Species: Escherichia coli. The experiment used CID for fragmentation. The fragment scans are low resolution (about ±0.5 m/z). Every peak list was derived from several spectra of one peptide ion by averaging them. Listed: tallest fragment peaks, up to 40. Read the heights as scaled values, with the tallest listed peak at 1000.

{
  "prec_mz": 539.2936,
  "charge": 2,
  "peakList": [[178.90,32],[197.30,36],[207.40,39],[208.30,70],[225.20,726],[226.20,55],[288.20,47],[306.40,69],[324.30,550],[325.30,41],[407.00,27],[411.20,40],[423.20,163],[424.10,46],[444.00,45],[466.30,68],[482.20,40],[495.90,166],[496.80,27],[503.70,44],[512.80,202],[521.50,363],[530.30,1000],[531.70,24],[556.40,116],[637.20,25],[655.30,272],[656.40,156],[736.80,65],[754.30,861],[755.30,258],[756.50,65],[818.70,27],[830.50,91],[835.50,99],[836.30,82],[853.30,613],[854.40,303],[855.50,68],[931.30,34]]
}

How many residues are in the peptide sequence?
Number of residues: 10.

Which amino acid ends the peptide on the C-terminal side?
Lysine, i.e. K.

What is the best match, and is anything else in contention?
SHVVVNGHTK (99%)

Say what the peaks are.
197.30 → a2
225.20 → b2
324.30 → b3
423.20 → b4
424.10 → b4 13C
495.90 → y9++
530.30 → precursor-H2O++
556.40 → y5
655.30 → y6
754.30 → y7
755.30 → y7 13C
830.50 → b8
835.50 → y8-H2O
853.30 → y8
854.40 → y8 13C
931.30 → b9

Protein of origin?
Acyl-[acyl-carrier-protein]--UDP-N-acetylglucosamine O-acyltransferase (lpxA, P0A722), residues 46 to 55.